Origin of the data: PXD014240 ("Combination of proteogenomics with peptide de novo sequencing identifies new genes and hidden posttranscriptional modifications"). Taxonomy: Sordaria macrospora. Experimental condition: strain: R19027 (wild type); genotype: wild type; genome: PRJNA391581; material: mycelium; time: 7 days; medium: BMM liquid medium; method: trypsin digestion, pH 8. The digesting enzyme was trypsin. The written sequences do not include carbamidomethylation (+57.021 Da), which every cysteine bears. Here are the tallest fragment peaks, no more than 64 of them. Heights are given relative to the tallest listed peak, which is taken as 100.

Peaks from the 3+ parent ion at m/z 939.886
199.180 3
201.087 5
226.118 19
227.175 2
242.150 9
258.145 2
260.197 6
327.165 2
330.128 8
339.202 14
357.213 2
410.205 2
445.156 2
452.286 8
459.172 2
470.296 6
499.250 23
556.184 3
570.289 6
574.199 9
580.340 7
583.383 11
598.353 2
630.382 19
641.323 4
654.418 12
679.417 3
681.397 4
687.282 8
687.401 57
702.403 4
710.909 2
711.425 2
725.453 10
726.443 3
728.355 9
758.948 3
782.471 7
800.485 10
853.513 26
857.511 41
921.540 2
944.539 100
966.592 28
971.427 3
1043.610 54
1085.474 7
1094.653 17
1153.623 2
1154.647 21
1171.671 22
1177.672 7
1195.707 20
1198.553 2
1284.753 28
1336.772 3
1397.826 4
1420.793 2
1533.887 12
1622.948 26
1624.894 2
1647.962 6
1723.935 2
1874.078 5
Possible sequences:
1. KEVILAAGAIQTPQLLQVSGIGPSSVLK | near certain
Mods: none | Chemical formula: C127H221N33O38 | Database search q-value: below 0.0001 | Protein: Glucose-methanol-choline oxidoreductase N-terminal domain-containing protein (SMACR_07654, A0A8S8ZCT7) | Measured neutral mass: 2816.636 Da
Labelled peaks: y10 (944.54), y7 (687.40), y11 (1043.61), y9 (857.51), b10 (966.59), y13 (1284.75), y16 (1622.95), b9 (853.51), y12 (1171.67), y12-NH3 (1154.65), b12 (1195.71), y6 (630.38), internal-PQ (226.12), b11 (1094.65), b3-H2O (339.20), b15 (1533.89), b6 (654.42), b5 (583.38), y8 (800.49), b7 (725.45), internal-IQ (242.15), b4-H2O (452.29), b8 (782.47), internal-PQLLQ (580.34), b4 (470.30), y2 (260.20), b14-NH3^2+ (702.40), y14 (1397.83), y27-NH3^2+ (1336.77), internal-PQLLQV (679.42), internal-IL-CO (199.18), b15-NH3^2+ (758.95), b14 (1420.79), b2 (258.15), b14^2+ (710.91), internal-QTP (327.17), b12^2+ (598.35), internal-IL (227.18), b3 (357.21)